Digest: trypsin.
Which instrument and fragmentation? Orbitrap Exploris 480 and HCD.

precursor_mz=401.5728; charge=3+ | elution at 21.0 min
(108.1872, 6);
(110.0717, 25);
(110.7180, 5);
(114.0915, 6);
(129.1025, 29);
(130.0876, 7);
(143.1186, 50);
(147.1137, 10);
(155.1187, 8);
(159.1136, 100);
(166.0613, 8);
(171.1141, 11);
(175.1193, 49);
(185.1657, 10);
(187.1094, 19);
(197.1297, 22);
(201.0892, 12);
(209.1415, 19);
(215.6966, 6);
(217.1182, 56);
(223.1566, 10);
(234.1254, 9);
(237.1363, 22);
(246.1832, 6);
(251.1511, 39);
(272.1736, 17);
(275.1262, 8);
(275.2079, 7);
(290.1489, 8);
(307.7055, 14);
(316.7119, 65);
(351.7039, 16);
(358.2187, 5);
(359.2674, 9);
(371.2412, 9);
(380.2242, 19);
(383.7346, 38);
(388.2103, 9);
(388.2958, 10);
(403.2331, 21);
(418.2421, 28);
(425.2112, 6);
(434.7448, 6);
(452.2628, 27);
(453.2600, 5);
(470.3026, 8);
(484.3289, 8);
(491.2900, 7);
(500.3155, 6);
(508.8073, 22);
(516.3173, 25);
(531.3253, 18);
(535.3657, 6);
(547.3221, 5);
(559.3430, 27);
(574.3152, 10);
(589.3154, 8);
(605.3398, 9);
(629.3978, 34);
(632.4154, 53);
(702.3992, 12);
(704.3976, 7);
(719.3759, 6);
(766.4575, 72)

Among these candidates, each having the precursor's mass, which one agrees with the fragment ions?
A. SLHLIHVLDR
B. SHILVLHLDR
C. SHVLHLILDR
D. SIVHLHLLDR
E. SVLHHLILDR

Final answer: E, SVLHHLILDR. b and y ions matched: 3 for A, 3 for B, 8 for C, 7 for D and 11 for E.

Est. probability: 99%
Ions assigned: 175.1193 is y1; 290.1489 is y2; 403.2331 is y3; 516.3173 is y4; 629.3978 is y5; 766.4575 is y6; 383.7346 is y6^2; 452.2628 is y7^2; 508.8073 is y8^2; 187.1094 is b2; 574.3152 is b5; 159.1136 is a2; 388.2103 is internal LHH; 110.0717 is Imm-H